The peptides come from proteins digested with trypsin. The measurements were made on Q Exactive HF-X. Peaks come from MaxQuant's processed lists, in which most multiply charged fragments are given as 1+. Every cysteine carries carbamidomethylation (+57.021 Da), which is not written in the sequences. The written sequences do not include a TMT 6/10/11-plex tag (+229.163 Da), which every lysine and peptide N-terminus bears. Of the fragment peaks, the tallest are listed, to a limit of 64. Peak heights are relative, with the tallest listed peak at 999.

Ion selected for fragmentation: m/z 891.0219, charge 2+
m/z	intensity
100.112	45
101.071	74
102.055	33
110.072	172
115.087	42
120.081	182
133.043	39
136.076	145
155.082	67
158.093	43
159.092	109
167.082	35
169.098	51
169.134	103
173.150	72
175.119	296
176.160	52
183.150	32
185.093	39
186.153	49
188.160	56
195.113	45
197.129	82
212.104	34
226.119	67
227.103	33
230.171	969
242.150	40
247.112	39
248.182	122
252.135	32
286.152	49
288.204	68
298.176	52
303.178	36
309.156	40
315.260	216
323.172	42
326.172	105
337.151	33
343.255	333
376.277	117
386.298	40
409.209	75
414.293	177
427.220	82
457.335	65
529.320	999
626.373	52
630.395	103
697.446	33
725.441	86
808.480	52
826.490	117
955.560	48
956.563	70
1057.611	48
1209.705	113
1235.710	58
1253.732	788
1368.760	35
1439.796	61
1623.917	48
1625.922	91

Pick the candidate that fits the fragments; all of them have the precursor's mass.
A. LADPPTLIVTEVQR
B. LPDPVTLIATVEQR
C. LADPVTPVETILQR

LADPVTPVETILQR, listed as C.

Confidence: 99%
Peaks accounted for: {"y1": 175.12, "y2": 303.18, "y5": 630.40, "y8": 955.56, "b1": 343.26, "b2": 414.29, "b3": 529.32, "b4": 626.37, "b5": 725.44, "b6": 826.49, "y1-17": 158.09, "y2-17": 286.15, "y11-17": 1235.71, "b6-18": 808.48, "a1": 315.26, "a2": 386.30, "a5": 697.45, "PVT internal": 298.18, "PVE internal": 326.17, "TPVE internal": 427.22, "Q immonium": 101.07, "E immonium": 102.06, "cleaved tag": 230.17}